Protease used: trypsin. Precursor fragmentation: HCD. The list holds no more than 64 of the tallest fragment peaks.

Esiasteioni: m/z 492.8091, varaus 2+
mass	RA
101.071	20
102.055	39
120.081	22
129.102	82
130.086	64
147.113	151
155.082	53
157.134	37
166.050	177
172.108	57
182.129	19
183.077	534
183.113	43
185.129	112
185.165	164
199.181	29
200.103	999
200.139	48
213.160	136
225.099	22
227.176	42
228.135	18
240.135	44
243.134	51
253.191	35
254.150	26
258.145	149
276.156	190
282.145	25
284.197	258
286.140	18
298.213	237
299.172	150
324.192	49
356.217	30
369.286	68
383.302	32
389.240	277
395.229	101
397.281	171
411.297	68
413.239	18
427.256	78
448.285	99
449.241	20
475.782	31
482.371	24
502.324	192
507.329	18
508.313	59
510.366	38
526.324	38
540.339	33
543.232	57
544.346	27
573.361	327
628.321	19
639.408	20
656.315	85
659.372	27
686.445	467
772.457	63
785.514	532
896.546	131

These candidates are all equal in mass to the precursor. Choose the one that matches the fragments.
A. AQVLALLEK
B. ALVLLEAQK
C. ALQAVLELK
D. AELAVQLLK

Option A.

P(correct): 99%
Fragment matches: y1 = 147.113 | y2 = 276.156 | y3 = 389.240 | y4 = 502.324 | y5 = 573.361 | y6 = 686.445 | y7 = 785.514 | b2 = 200.103 | b3 = 299.172 | y1-H2O = 129.102 | y1-NH3 = 130.086 | y2-H2O = 258.145 | y8-NH3 = 896.546 | y8-H2O++ = 448.285 | b2-NH3 = 183.077 | b3-NH3 = 282.145 | b4-NH3 = 395.229 | a2 = 172.108 | int. LA-CO = 157.134 | int. LA = 185.129 | int. VL-CO = 185.165 | int. LL-CO = 199.181 | int. QV-CO = 200.139 | int. VL = 213.160 | int. LL = 227.176 | int. QV = 228.135 | int. LE = 243.134 | int. VLA = 284.197 | int. LAL = 298.213 | int. LLE = 356.217 | int. VLAL = 397.281 | int. LALL = 411.297 | int. ALLE = 427.256 | immonium Q = 101.071 | immonium E = 102.055